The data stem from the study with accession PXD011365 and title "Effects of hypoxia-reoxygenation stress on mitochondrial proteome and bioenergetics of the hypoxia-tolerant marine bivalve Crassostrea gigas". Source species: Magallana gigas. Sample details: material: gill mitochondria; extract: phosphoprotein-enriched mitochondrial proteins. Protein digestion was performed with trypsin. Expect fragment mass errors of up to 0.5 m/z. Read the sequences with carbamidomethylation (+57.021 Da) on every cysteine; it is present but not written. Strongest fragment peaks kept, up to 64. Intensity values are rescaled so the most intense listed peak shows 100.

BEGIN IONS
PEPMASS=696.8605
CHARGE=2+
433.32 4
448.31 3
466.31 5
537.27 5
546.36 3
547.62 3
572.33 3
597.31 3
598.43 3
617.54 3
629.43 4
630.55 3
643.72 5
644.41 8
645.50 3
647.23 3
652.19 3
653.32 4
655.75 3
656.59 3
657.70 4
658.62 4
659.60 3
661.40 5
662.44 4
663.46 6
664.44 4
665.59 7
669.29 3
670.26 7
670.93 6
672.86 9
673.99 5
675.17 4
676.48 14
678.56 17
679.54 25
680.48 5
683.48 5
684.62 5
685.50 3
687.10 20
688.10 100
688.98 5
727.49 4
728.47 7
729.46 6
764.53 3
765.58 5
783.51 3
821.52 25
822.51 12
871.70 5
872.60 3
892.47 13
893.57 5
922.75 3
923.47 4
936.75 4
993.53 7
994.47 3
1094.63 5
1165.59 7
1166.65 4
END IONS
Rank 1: QVATTAGAM[+15.9949]LSAAGK
Probability correct: 0.99
Close rivals: none
Calculated mass: 1391.7079 Da | Share of listed intensity explained: 42% | Measured neutral mass: 1391.706 Da | Residues the ladder does not order: Q1-V2, A8-M9, S11-K15
Matched peaks: 433.32 = y5, 546.36 = y6, 572.33 = b6, 629.43 = b7, 688.10 = p-H2O²⁺, 821.52 = y9, 822.51 = y9 13C, 892.47 = y10, 893.57 = y10 13C, 993.53 = y11, 994.47 = y11 13C, 1094.63 = y12, 1165.59 = y13, 1166.65 = y13 13C